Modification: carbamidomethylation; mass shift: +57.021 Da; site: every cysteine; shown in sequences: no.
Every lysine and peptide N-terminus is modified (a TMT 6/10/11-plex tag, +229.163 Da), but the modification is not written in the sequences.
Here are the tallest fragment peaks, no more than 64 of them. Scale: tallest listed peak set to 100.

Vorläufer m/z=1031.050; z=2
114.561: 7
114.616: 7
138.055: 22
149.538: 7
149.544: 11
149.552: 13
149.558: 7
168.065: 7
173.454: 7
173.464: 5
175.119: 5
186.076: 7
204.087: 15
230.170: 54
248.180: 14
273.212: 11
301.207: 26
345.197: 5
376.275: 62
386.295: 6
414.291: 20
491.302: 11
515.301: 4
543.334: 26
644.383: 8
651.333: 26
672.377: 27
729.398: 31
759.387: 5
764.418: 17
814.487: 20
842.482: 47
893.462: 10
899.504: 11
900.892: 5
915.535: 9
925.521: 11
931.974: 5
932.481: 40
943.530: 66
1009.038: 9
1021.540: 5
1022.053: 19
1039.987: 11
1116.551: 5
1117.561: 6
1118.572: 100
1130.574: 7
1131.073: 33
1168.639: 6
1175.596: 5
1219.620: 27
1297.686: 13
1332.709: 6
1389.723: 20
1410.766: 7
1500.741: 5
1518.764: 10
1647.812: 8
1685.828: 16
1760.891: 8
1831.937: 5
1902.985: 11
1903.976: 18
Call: ALEEGLTPQEICDK (prob. 99%)
Molecular formula: C83[13C]8H151N19[15N]2O30S | Monoisotopic mass: 2060.0866 Da | Share of listed intensity explained: 69% | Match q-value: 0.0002 | Organism: Homo sapiens | Precursor neutral mass: 2060.085 Da
Peak labels: 376.275 y1+ | 491.302 y2+ | 651.333 y3+ | 764.418 y4+ | 893.462 y5+ | 1118.572 y7+ | 1219.620 y8+ | 1332.709 y9+ | 1389.723 y10+ | 1518.764 y11+ | 1647.812 y12+ | 1760.891 y13+ | 301.207 b1+ | 414.291 b2+ | 543.334 b3+ | 672.377 b4+ | 729.398 b5+ | 842.482 b6+ | 943.530 b7+ | 1168.639 b9+ | 1297.686 b10+ | 1410.766 b11+ | 1685.828 b13+ | 925.521 b7-H2O+ | 273.212 a1+ | 386.295 a2+ | 644.383 a4+ | 814.487 a6+ | 915.535 a7+ | 1022.053 precursor-H2O++ | 230.170 tag ion

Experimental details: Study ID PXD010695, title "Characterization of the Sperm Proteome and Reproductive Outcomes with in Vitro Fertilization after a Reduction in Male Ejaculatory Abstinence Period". Species: Homo sapiens. Conditions of this sample: material: sperm from semen; clinical group: normal. Proteins were subjected to digestion with trypsin. MS/MS on Orbitrap Fusion, fragmentation by HCD.